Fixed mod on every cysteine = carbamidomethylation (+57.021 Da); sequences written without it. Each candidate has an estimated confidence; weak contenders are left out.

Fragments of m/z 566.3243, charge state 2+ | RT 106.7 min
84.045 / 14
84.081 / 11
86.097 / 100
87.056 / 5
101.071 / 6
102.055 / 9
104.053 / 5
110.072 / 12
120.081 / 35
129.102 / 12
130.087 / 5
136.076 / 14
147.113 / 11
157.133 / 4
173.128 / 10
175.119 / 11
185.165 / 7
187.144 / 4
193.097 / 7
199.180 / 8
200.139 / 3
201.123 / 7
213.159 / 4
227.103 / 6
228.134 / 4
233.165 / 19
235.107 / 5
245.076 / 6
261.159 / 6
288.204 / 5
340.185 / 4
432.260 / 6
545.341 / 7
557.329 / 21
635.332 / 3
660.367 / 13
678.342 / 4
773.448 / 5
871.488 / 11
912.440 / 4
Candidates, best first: {"LFSNIPEIAK": "90%"}
Chemical formula: C53H86N12O15 | Theoretical neutral mass: 1130.6336 Da | Error: +0.4 ppm | Intensity explained: 67% | Protein match: Pleckstrin homology domain-containing family G member 5 (Plekhg5, Q66T02) | Residues: 453-462 | Order taken from the database: L1-F2, S3-I5, P6-A9
Marked peaks:
m/z 84.05: Imm-E-H2O
m/z 84.08: Imm-K-NH3
m/z 86.10: Imm-L/I
m/z 87.06: Imm-N
m/z 102.06: Imm-E
m/z 120.08: Imm-F
m/z 129.10: y1-H2O
m/z 130.09: y1-NH3
m/z 147.11: y1
m/z 200.14: y2-H2O
m/z 201.12: y2-NH3
m/z 227.10: internal PE
m/z 228.13: internal NI
m/z 233.17: a2
m/z 235.11: internal FS
m/z 261.16: b2
m/z 340.19: internal IPE
m/z 557.33: y5
m/z 871.49: y8

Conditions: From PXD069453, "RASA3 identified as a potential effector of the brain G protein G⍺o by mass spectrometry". The sample is from Mus musculus. Enzyme used for proteolysis: trypsin. These spectra were measured on Q Exactive Plus.